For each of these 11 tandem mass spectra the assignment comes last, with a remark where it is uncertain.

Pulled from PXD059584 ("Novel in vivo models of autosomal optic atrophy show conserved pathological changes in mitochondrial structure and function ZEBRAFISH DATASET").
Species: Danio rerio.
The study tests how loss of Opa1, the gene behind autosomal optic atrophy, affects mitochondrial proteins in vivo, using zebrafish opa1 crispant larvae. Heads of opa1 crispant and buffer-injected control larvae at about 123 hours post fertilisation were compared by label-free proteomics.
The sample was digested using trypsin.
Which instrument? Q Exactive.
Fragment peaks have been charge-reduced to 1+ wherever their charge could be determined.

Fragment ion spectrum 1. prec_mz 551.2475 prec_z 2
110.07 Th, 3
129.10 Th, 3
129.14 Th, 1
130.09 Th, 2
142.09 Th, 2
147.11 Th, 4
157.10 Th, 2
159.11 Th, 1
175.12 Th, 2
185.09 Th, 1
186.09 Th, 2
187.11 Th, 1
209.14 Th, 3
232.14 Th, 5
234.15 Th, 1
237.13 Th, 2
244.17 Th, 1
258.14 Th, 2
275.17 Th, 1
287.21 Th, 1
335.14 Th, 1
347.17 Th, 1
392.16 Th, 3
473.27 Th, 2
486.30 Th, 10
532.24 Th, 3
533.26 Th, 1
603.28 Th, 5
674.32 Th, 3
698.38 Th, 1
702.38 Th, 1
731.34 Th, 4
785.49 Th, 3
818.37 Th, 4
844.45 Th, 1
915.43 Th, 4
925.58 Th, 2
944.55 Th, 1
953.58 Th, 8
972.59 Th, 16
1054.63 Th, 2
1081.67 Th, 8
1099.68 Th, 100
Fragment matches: 175.12: y1; 232.14: y2; 347.17: y3; 532.24: y5; 603.28: y6; 674.32: y7; 731.34: y8; 818.37: y9; 915.43: y10
Proposed sequence: EGPSGAAGQDGR 0.90
Elemental formula: C42H68N16O19
Error: -3.8 ppm
Cleavages seen: 9 of 11
Residues the ladder does not order: E1-G2, G8-Q9

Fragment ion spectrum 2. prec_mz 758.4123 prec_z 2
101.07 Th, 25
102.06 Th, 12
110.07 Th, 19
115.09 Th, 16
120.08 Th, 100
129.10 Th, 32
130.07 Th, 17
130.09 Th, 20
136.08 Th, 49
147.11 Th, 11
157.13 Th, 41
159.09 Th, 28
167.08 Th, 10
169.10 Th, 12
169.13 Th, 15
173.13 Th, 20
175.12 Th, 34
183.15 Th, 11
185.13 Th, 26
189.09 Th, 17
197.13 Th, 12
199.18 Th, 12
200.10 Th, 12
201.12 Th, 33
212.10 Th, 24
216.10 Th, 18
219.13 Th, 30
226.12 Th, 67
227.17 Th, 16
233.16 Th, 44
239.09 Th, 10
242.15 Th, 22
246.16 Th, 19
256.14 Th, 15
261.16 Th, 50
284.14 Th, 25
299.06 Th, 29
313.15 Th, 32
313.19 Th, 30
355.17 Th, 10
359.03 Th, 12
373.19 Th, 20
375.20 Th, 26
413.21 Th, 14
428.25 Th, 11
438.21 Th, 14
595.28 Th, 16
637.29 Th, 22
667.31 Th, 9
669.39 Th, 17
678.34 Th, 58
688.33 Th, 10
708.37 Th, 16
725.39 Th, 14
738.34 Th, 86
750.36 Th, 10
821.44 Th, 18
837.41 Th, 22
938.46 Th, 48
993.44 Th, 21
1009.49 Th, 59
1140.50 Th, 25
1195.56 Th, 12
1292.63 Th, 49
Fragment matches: 101.07: a1; 120.08: F immonium; 200.10: b2; 201.12: y2-H2O; 219.13: y2; 313.19: b3; 373.19: int PQF; 413.21: int LGNQ; 678.34: y6; 708.37: b7-NH3; 725.39: b7; 821.44: b8-NH3
Proposed sequence: QAILGNQLPQFSTV 0.90
Elemental formula: C68H110N18O21
Error: +0.5 ppm
Cleavages seen: 5 of 13
Residues the ladder does not order: Q1-A2, L4-Q7, P9-S12, T13-V14

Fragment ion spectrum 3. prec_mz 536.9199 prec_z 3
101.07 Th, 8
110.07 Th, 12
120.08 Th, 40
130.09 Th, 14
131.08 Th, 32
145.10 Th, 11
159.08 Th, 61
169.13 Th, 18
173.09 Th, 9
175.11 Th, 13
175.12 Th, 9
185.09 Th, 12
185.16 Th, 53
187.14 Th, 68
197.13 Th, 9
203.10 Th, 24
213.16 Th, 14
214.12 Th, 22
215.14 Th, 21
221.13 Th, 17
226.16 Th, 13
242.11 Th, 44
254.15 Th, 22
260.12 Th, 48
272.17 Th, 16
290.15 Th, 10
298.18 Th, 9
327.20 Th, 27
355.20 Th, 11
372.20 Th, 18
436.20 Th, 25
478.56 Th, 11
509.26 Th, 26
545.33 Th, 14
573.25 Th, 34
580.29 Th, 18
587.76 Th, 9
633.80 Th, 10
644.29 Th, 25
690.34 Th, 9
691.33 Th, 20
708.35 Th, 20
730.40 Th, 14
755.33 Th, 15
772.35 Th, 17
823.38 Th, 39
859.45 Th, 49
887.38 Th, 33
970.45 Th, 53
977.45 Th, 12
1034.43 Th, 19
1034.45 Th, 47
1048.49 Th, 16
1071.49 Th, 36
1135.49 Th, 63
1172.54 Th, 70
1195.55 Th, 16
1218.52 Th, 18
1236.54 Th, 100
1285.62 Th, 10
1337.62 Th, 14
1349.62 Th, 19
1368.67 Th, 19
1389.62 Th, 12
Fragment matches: 101.07: Q immonium; 110.07: H immonium; 120.08: F immonium; 131.08: a2; 159.08: b2; 175.11: int TT-CO; 175.12: y1; 185.09: int TT-H2O; 187.14: int TI-CO; 197.13: int TI-H2O; 203.10: int TT; 215.14: int TI; 242.11: b3-H2O; 260.12: b3; 355.20: b4-H2O; 372.20: y3-CH4SO; 436.20: y3; 509.26: y4-CH4SO; 573.25: y4; 580.29: y5-CH4SO; 644.29: y5; 708.35: y6-CH4SO; 755.33: y6-NH3; 772.35: y6; 823.38: y7-CH4SO; 887.38: y7; 970.45: y8-CH4SO; 1034.45: y8; 1071.49: y9-CH4SO; 1135.49: y9; 1172.54: y10-CH4SO; 1218.52: y10-H2O; 1236.54: y10; 1285.62: y11-CH4SO; 1349.62: y11
Proposed sequence: TGTITTFDQAHNM[Oxidation]R 0.99
Elemental formula: C66H105N21O24S
Error: +1.0 ppm
Cleavages seen: 11 of 13
Residues the ladder does not order: T1-G2, N12-M13

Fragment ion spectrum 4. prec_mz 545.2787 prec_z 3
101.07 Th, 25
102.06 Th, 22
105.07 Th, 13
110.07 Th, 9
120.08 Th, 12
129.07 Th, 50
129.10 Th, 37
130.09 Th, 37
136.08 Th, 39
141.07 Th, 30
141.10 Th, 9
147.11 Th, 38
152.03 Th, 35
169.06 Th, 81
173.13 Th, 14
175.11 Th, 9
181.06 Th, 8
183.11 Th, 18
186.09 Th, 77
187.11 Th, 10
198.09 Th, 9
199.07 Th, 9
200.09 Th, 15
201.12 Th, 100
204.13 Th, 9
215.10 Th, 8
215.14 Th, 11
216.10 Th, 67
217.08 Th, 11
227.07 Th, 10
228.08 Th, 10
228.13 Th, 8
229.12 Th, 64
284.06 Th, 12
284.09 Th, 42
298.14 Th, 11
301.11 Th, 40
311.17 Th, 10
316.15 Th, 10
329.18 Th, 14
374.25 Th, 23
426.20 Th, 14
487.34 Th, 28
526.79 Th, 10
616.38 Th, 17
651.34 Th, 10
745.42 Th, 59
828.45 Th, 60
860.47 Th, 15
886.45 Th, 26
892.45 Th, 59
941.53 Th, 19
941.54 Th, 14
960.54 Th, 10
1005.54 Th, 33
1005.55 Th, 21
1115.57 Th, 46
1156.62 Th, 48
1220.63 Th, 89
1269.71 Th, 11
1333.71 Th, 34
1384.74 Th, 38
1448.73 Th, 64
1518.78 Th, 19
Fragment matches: 101.07: Q immonium; 102.06: E immonium; 129.10: y1-H2O; 130.09: y1-NH3; 147.11: y1; 169.06: b2-NH3; 186.09: b2; 198.09: int SQ-H2O; 201.12: y2-NH3; 216.10: int SQ; 229.12: int DL; 284.09: b3-NH3; 298.14: int DLS-H2O; 301.11: b3; 311.17: int LSQ-H2O; 316.15: int DLS; 329.18: int LSQ; 374.25: y3; 487.34: y4; 616.38: y5; 745.42: y6; 828.45: y7-CH4SO; 892.45: y7; 941.54: y8-CH4SO; 1005.54: y8; 1156.62: y10-CH4SO; 1220.63: y10; 1269.71: y11-CH4SO; 1333.71: y11; 1384.74: y12-CH4SO; 1448.73: y12
Proposed sequence: GQDLSQIM[Oxidation]EEIRAK 0.99
Elemental formula: C67H116N20O25S
Error: +0.1 ppm
Cleavages seen: 10 of 13
Residues the ladder does not order: G1-Q2, S5-Q6, R12-A13

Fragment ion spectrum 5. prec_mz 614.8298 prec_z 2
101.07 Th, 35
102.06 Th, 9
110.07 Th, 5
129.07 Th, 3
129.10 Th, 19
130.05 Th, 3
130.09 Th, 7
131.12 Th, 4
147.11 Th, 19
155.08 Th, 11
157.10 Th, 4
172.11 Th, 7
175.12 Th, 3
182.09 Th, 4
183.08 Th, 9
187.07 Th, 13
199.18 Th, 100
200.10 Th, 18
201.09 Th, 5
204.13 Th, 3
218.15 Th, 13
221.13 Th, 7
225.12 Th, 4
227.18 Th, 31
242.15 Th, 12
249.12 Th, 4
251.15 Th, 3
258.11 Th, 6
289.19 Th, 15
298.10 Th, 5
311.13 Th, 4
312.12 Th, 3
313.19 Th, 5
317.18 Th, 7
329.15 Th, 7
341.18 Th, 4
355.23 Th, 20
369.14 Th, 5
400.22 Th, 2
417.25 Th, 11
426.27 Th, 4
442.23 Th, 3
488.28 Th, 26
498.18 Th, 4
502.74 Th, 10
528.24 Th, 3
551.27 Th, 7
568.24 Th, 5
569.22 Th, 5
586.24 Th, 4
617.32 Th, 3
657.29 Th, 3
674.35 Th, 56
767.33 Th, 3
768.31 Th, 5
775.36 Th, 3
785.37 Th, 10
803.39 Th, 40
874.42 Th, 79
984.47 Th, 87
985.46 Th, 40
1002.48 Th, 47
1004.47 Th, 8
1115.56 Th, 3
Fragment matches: 101.07: Q immonium; 102.06: E immonium; 129.10: y1-H2O; 130.09: y1-NH3; 147.11: y1; 172.11: int QA-CO; 183.08: int AE-H2O; 187.07: int EG; 199.18: a2; 200.10: int QA; 201.09: int AE; 218.15: y2; 227.18: b2; 242.15: int IQ; 258.11: int AEG; 289.19: y3; 311.13: int QAE-H2O; 313.19: int IQA; 329.15: int QAE; 355.23: b3; 400.22: y4-NH3; 417.25: y4; 426.27: b4; 442.23: int IQAE; 488.28: y5; 617.32: y6; 674.35: y7; 803.39: y8; 874.42: y9; 984.47: y10-H2O; 985.46: y10-NH3; 1002.48: y10; 1115.56: y11
Proposed sequence: IIQAEGEAQAAK 0.99
Elemental formula: C52H89N15O19
Error: -0.7 ppm
Cleavages seen: 11 of 11
Residues the ladder does not order: none

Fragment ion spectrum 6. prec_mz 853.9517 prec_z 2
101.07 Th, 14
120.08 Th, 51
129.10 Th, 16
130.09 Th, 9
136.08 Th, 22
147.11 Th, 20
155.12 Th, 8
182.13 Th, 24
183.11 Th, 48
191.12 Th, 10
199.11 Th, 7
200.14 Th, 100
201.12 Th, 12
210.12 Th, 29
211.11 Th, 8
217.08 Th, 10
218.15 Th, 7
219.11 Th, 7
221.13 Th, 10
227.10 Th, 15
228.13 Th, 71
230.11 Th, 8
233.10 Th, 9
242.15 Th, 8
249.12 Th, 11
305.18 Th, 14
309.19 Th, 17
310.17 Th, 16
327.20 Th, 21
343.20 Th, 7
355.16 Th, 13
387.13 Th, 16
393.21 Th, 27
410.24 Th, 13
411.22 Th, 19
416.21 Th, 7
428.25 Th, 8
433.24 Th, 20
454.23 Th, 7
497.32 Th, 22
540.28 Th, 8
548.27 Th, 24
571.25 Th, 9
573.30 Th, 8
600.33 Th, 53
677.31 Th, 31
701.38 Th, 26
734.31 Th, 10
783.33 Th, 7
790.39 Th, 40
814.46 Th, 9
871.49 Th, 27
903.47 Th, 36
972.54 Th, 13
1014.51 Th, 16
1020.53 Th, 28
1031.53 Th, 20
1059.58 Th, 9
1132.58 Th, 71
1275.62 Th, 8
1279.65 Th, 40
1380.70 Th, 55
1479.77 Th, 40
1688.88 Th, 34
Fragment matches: 101.07: a1; 120.08: F immonium; 129.10: y1-H2O; 130.09: y1-NH3; 147.11: y1; 200.14: a2; 201.12: y2-NH3; 210.12: b2-H2O; 211.11: b2-NH3; 218.15: y2; 221.13: int TF-CO; 228.13: b2; 230.11: int TQ; 242.15: int QL; 249.12: int TF; 305.18: y3; 309.19: b3-H2O; 310.17: b3-NH3; 327.20: b3; 343.20: int TQL; 410.24: b4-H2O; 411.22: b4-NH3; 416.21: y4-NH3; 428.25: b4; 433.24: y4; 548.27: y5; 677.31: y6; 790.39: y7; 903.47: y8; 1014.51: y9-NH3; 1031.53: y9; 1132.58: y10; 1279.65: y11; 1380.70: y12; 1479.77: y13
Proposed sequence: QVVTFTQLLEDQSAK 0.99
Elemental formula: C75H123N19O26
Error: +0.1 ppm
Cleavages seen: 13 of 14
Residues the ladder does not order: Q1-V2

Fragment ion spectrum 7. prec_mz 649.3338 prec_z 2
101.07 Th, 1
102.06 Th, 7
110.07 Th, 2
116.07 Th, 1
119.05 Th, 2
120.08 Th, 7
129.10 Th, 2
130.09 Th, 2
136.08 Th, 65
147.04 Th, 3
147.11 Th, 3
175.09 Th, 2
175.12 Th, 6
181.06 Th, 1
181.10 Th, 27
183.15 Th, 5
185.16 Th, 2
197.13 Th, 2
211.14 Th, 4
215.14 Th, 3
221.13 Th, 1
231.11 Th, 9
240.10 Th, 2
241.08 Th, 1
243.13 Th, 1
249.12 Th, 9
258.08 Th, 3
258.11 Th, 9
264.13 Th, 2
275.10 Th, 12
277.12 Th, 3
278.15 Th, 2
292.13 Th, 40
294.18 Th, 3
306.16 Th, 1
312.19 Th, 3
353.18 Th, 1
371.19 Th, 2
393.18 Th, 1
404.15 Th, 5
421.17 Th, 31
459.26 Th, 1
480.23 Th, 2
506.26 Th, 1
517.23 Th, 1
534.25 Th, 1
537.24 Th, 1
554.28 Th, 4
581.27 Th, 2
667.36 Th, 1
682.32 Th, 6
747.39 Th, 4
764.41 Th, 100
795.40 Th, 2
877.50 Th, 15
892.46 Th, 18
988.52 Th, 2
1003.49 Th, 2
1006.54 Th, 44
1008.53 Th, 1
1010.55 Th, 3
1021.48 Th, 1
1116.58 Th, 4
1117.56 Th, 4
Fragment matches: 101.07: Q immonium; 102.06: E immonium; 120.08: F immonium; 136.08: Y immonium; 175.12: y1; 183.15: int IP-CO; 197.13: int LT-H2O; 211.14: int IP; 215.14: int LT; 221.13: int TF-CO; 231.11: int TF-H2O; 240.10: int QE-H2O; 243.13: int EI; 249.12: int TF; 258.11: int QE; 264.13: a2; 275.10: b2-NH3; 292.13: b2; 294.18: int PLT-H2O; 306.16: y2; 312.19: int PLT; 353.18: int QEI-H2O; 371.19: int QEI; 393.18: a3; 404.15: b3-NH3; 421.17: b3; 459.26: int PLTF; 506.26: a4; 517.23: b4-NH3; 534.25: b4; 537.24: y4-NH3; 554.28: y4; 667.36: y5; 747.39: y6-NH3; 764.41: y6; 877.50: y7; 988.52: y8-H2O; 1006.54: y8; 1116.58: y9-H2O
Proposed sequence: YQEIPLTFMR 0.99
Elemental formula: C60H92N14O16S
Error: -0.5 ppm
Cleavages seen: 7 of 9
Residues the ladder does not order: Y1-Q2, T7-F8

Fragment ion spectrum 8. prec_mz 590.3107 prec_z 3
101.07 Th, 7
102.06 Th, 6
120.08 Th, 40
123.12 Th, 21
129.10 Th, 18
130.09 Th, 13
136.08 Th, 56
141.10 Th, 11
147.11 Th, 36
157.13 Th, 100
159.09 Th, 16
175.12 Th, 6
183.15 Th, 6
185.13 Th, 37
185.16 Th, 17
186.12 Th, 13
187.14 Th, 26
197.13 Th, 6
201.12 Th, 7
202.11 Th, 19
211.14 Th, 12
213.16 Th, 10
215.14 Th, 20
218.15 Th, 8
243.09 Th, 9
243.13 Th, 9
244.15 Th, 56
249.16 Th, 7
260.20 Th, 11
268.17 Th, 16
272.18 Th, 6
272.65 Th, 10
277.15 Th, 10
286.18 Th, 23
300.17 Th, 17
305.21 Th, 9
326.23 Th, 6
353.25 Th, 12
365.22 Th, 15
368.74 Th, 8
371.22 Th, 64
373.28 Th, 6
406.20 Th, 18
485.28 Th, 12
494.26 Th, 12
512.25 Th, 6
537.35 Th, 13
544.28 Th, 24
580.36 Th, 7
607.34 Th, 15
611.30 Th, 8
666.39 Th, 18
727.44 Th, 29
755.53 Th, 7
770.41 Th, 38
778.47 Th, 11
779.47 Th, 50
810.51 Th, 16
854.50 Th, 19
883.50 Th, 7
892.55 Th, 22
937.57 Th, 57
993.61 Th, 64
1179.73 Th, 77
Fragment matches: 101.07: Q immonium; 102.06: E immonium; 120.08: F immonium; 129.10: y1-H2O; 130.09: y1-NH3; 136.08: Y immonium; 147.11: y1; 159.09: W immonium; 201.12: y2-NH3; 218.15: y2; 272.18: a2; 300.17: b2; 365.22: y3; 406.20: int YLE; 494.26: y4; 512.25: b4-H2O; 607.34: y5; 770.41: y6; 883.50: y7
Proposed sequence: LWETIDQLYLEFAK 0.99
Elemental formula: C85H125N17O24
Error: +1.1 ppm
Cleavages seen: 8 of 13
Residues the ladder does not order: L1-W2, E3-Q7

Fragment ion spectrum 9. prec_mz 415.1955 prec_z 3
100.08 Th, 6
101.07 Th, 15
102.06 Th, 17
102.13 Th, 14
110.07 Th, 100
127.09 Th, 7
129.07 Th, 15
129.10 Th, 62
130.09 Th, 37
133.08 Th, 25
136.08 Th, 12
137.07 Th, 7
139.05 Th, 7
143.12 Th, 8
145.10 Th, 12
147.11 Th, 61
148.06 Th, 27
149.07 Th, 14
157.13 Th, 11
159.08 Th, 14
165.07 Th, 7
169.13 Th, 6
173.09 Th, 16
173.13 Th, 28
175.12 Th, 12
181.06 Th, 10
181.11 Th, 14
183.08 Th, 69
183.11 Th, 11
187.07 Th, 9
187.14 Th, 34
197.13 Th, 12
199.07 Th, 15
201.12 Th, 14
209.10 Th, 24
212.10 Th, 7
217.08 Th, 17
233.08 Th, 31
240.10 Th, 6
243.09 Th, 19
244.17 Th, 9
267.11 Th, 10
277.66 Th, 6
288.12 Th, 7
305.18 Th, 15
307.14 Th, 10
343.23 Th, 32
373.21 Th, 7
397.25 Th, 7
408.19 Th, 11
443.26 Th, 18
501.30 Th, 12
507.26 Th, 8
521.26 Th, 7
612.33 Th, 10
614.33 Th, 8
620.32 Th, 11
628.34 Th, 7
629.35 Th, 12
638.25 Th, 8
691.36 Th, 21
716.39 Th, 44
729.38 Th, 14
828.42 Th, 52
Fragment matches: 102.06: E immonium; 110.07: H immonium; 129.10: y1-H2O; 130.09: y1-NH3; 147.11: y1; 307.14: y2; 408.19: y3; 507.26: y4; 638.25: b6
Proposed sequence: NEHGEAVVTC[Carbamidomethyl]K 0.99
Elemental formula: C50H82N16O19S
Error: -1.3 ppm
Cleavages seen: 5 of 10
Residues the ladder does not order: N1-A6

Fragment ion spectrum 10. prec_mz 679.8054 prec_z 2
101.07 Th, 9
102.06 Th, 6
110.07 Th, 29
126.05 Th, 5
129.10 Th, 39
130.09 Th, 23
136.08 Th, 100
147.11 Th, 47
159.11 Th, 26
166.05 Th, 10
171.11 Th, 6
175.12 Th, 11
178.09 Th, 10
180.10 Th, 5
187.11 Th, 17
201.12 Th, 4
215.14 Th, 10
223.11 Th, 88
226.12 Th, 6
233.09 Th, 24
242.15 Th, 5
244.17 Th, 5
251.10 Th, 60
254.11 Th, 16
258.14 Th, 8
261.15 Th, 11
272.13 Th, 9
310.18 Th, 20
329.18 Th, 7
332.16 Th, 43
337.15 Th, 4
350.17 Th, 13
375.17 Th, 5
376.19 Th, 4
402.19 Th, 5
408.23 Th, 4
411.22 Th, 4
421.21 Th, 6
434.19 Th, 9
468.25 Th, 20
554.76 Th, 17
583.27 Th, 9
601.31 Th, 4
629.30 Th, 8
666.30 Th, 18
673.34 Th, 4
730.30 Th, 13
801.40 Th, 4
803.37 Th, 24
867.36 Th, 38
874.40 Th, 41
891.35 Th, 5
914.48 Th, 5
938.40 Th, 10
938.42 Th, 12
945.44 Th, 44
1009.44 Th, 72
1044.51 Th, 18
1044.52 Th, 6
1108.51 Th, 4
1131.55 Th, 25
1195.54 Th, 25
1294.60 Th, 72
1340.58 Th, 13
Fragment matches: 110.07: H immonium; 129.10: y1-H2O; 130.09: y1-NH3; 136.08: Y immonium; 147.11: y1; 159.11: int SV-CO; 171.11: int VA; 187.11: int SV; 223.11: a2; 233.09: b2-H2O; 242.15: int VAA; 251.10: b2; 258.14: int SVA; 310.18: y2; 329.18: int SVAA; 332.16: b3-H2O; 350.17: b3; 402.19: y7-CH4SO 2+; 411.22: y3; 421.21: b4; 434.19: y7 2+; 468.25: y4; 554.76: y10 2+; 583.27: y5; 601.31: a6; 629.30: b6; 666.30: y6-CH4SO; 730.30: y6; 803.37: y7-CH4SO; 867.36: y7; 874.40: y8-CH4SO; 938.40: y8; 945.44: y9-CH4SO; 1009.44: y9; 1044.51: y10-CH4SO; 1108.51: y10; 1195.54: y11
Proposed sequence: YSVAAHM[Oxidation]DGTYK 0.99
Elemental formula: C59H87N15O20S
Error: -0.7 ppm
Cleavages seen: 11 of 11
Residues the ladder does not order: none

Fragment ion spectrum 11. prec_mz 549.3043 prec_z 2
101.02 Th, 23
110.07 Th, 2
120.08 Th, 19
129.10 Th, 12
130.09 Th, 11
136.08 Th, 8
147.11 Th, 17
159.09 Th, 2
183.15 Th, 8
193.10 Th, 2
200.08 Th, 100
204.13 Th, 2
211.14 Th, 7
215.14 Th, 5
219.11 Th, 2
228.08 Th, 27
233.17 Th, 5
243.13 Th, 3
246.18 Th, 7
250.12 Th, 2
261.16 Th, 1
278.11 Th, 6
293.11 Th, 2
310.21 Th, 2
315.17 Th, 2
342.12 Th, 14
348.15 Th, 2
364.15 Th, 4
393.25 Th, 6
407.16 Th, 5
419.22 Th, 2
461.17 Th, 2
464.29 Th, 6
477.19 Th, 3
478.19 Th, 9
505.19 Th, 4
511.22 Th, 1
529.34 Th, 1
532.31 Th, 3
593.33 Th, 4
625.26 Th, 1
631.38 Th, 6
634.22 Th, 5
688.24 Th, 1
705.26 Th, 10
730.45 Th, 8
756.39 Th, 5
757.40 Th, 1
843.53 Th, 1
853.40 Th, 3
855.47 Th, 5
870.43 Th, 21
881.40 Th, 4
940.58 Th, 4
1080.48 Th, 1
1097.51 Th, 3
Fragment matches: 136.08: Y immonium; 215.14: a2; 243.13: b2; 529.34: y4; 855.47: y6
Proposed sequence: IEYYIIQR 0.80